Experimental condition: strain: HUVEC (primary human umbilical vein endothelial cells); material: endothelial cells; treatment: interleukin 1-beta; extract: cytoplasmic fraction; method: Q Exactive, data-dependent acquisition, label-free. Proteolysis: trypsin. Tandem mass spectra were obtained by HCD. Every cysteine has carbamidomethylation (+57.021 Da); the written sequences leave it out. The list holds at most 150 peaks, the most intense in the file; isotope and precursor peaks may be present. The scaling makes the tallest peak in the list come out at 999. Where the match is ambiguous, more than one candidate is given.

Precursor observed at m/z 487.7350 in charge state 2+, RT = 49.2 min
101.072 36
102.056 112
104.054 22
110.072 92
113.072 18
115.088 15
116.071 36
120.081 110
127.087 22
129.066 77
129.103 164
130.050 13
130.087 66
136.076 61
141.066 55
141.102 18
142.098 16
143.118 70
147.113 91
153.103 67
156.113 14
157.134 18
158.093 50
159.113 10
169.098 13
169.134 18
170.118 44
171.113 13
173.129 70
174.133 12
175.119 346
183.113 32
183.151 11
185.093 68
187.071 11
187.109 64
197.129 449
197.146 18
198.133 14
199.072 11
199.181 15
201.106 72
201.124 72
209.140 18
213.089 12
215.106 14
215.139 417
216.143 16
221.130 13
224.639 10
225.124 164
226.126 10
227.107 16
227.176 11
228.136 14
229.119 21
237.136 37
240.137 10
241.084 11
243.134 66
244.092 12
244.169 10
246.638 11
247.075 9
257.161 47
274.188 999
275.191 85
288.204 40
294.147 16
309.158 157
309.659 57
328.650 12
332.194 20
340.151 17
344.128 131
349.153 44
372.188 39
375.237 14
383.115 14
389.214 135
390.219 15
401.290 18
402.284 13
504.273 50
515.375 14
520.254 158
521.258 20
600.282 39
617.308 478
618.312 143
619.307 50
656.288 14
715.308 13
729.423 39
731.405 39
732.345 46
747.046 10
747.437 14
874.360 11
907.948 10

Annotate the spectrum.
{"102.056": "a1", "104.054": "imm M", "158.093": "y1-NH3", "175.119": "y1", "185.093": "internal DP-CO", "201.124": "internal LD-CO", "213.089": "internal DP", "215.139": "a2", "216.143": "a2 isotope", "225.124": "b2-H2O", "226.126": "b2-H2O isotope", "229.119": "internal LD", "243.134": "b2", "247.075": "internal MD", "257.161": "y2-NH3", "274.188": "y2", "275.191": "y2 isotope", "309.158": "y5²⁺", "309.659": "y5²⁺ isotope", "340.151": "b3-H2O", "344.128": "internal DPM", "372.188": "y3-NH3", "389.214": "y3", "390.219": "y3 isotope", "520.254": "y4", "521.258": "y4 isotope", "600.282": "y5-NH3", "617.308": "y5", "618.312": "y5 isotope", "715.308": "y6-NH3"}

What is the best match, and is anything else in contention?
- ELDPMDVR | confident

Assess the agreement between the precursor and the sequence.
Calc. m/z 487.7342, error +1.6 ppm.